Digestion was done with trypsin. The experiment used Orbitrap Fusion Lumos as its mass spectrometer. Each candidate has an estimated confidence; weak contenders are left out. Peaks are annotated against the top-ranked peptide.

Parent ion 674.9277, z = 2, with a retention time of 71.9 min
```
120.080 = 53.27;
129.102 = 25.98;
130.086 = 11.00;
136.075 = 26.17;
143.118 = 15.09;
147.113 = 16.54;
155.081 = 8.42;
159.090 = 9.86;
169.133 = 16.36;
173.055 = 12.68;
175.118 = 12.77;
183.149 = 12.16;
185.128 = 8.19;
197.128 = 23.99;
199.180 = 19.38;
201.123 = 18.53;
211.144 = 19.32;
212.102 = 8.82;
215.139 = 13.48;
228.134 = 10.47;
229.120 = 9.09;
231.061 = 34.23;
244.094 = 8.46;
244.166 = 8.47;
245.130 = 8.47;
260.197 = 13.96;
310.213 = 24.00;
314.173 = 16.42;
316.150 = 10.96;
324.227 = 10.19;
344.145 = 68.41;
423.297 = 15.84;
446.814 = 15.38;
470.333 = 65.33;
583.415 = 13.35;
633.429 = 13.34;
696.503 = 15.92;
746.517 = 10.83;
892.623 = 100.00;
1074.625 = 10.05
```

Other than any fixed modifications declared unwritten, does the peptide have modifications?
Negative.

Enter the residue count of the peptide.
It contains 12 residues.

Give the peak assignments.
147.113 y1 +K, 260.197 y2 +L, 470.333 y4 +PI, 583.415 y5 +L, 696.503 y6 +L, 892.623 y8 +PV, 446.814 y8^2, 231.061 b2 +DD, 344.145 b3 +L, 129.102 y1-18, 130.086 y1-17, 316.150 a3, 169.133 int. PV-28, 183.149 int. LP-28, 197.128 int. PV, 201.123 int. DL-28, 211.144 int. LP, 229.120 int. DL, 310.213 int. LPV, 324.227 int. LLP, 423.297 int. LLPV, 633.429 int. PVLLPI

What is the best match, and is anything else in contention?
DDLLPVLLPILK
Match probability: 0.99